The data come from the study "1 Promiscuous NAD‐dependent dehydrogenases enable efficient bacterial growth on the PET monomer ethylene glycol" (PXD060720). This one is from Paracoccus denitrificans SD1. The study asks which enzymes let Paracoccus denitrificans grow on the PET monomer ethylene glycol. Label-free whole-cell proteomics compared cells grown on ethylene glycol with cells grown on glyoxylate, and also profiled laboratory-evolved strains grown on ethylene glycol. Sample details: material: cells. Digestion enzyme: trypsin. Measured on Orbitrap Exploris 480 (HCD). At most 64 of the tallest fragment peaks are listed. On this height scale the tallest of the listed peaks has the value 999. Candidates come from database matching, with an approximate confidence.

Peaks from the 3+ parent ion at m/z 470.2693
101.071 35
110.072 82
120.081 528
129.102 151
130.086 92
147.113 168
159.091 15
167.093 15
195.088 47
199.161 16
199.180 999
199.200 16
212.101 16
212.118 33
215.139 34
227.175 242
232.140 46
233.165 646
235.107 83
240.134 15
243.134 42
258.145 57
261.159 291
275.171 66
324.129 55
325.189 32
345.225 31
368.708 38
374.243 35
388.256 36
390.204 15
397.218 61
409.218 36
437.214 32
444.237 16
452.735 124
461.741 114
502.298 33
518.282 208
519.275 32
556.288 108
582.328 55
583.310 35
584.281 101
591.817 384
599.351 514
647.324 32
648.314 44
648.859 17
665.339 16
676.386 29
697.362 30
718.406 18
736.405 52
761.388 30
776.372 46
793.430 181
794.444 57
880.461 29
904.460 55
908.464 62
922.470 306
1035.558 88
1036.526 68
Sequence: IIFLEGHPNLQK, very strong
Modifications: none | Mass error: -1.0 ppm | Precursor neutral mass: 1407.786 Da | Residues the ladder does not order: none
Fragment matches: 101.07 = Imm-Q | 110.07 = Imm-H | 120.08 = Imm-F | 129.10 = y1-18 | 130.09 = y1-17 | 147.11 = y1 | 167.09 = internal GH-28 | 195.09 = internal GH | 199.18 = a2 | 212.10 = internal PN | 215.14 = internal LE-28 | 227.18 = b2 | 233.17 = internal IF-28 | 243.13 = internal LE | 258.15 = y2-17 | 261.16 = internal IF | 275.17 = y2 | 324.13 = internal EGH | 325.19 = internal PNL | 368.71 = y6(2+) | 374.24 = b3 | 388.26 = y3 | 390.20 = internal FLE | 397.22 = y7(2+) | 437.21 = internal LEGH | 452.74 = y8-18(2+) | 461.74 = y8(2+) | 502.30 = y4 | 518.28 = y9(2+) | 582.33 = y5-17 | 591.82 = y10(2+) | 599.35 = y5 | 736.41 = y6 | 793.43 = y7 | 904.46 = y8-18 | 922.47 = y8 | 1035.56 = y9